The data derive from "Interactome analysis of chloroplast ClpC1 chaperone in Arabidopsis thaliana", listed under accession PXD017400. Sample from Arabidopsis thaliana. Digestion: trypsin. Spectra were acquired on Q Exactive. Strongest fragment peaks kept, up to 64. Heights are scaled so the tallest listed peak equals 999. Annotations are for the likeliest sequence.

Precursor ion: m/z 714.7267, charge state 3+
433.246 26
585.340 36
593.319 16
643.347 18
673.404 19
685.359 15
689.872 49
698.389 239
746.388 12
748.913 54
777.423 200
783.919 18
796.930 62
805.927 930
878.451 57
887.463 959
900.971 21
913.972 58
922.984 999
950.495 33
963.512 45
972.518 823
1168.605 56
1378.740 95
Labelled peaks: 593.32 (y9^2+), 698.39 (y11^2+), 748.91 (y12^2+), 777.42 (y13^2+), 805.93 (y14^2+), 887.46 (y15^2+), 922.98 (y16^2+), 972.52 (y17^2+), 685.36 (y5-NH3), 1168.61 (y9-NH3), 1378.74 (y11-NH3), 689.87 (y11-NH3^2+), 796.93 (y14-H2O^2+), 913.97 (y16-H2O^2+), 963.51 (y17-H2O^2+), 433.25 (internal VVAY)
Match: VVVAYGGTPINQQLRELER [0.90]
PTMs: none
Formula: C94H156N28O29
Precursor error: -0.5 ppm
Share of listed intensity explained: 96%
Cleavages seen: 8 of 18
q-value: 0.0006
Order not fixed by the main ion series: P9-I10, N11-R19